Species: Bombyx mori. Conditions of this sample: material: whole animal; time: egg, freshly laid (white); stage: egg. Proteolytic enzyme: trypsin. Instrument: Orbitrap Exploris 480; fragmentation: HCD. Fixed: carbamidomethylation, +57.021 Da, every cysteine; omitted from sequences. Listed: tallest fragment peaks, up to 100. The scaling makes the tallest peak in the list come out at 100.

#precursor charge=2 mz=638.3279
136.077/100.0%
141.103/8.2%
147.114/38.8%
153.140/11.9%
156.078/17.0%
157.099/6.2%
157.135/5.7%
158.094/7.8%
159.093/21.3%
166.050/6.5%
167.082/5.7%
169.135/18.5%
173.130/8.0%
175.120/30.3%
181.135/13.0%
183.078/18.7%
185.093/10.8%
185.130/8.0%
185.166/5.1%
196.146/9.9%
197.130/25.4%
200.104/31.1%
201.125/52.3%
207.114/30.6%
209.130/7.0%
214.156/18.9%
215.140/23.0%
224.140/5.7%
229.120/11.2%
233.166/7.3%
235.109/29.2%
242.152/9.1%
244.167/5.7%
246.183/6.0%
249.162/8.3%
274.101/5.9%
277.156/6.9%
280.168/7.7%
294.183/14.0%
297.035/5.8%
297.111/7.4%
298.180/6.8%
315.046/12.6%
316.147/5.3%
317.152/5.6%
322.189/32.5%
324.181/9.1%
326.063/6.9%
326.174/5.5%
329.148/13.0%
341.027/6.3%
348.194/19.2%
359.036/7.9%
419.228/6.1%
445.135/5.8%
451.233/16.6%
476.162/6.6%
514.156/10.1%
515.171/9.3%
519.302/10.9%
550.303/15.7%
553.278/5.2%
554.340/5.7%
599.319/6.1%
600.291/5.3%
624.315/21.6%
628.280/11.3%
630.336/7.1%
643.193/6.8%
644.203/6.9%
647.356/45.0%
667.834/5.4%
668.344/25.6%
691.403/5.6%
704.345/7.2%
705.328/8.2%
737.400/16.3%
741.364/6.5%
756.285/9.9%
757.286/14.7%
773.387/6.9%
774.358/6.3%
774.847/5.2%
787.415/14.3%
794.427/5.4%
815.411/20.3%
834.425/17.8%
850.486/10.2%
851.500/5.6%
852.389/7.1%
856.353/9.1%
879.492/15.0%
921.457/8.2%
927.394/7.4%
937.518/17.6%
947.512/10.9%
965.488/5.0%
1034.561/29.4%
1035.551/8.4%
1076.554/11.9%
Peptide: AQELWECIVK
Estimated confidence: 90%
Alternatives: none close
Mods: only the fixed ones; Chemical formula: C57H90N14O17S; Calculated monoisotopic mass: 1274.6329 Da; Precursor mass error: +6.5 ppm; Backbone bonds with an ion: 6 of 9; Organism: Bombyx mori; Residues the ladder does not order: A1-Q2, W5-E6, C7-I8
Annotated peaks:
  147.114 y1
  159.093 imm(W)
  183.078 b2-NH3
  200.104 b2
  246.183 y2
  329.148 b3
  519.302 y4
  630.336 y5-H2O
  834.425 y6
  947.512 y7
  1076.554 y8